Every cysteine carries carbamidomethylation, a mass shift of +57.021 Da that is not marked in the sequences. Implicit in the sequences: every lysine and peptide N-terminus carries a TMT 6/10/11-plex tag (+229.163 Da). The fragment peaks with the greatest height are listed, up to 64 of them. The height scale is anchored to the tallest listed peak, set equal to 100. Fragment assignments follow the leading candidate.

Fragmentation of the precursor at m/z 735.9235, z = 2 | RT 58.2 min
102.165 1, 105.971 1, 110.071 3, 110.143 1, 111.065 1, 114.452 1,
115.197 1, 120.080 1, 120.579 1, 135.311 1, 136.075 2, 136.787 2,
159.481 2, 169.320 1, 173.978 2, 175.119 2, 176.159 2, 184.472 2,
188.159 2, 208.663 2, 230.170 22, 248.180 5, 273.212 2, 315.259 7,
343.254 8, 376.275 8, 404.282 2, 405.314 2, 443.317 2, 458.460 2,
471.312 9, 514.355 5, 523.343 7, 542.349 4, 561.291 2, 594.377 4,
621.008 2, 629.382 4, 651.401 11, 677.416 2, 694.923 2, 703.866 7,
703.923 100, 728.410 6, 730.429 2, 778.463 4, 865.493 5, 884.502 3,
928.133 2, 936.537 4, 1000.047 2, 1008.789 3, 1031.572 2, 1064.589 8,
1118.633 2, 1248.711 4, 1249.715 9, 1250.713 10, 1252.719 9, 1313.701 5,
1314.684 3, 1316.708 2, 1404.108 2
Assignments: 376.28 y1 | 523.34 y2 | 594.38 y3 | 343.25 b1 | 471.31 b2 | 542.35 b3 | 629.38 b4 | 730.43 b5 | 677.42 y4-CH4SO | 778.46 y5-CH4SO | 865.49 y6-CH4SO | 936.54 y7-CH4SO | 1064.59 y8-CH4SO | 884.50 b7-CH4SO | 1031.57 b8-CH4SO | 315.26 a1 | 443.32 a2 | 514.36 a3 | 703.92 precursor-CH4SO++ | 120.08 immonium F | 230.17 whole tag
ID: IQASTM[Oxidation]AFK (almost certain, 99%)
Theoretical neutral mass: 1469.8318 Da
Matched intensity: 63%
Cleavages seen: 8 of 8
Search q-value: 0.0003
Observed mass: 1469.832 Da
Residues whose order the peaks leave open: none

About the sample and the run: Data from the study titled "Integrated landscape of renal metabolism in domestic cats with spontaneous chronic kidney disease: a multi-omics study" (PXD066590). Sample source (organism): Felis catus. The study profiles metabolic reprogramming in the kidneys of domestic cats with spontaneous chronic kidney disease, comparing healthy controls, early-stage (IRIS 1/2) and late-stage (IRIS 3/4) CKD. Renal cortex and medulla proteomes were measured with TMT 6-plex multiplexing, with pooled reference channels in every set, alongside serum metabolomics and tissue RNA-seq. The sample: material: kidney medulla. The proteins were cleaved with trypsin. Mass spectrometer: Orbitrap Fusion Lumos.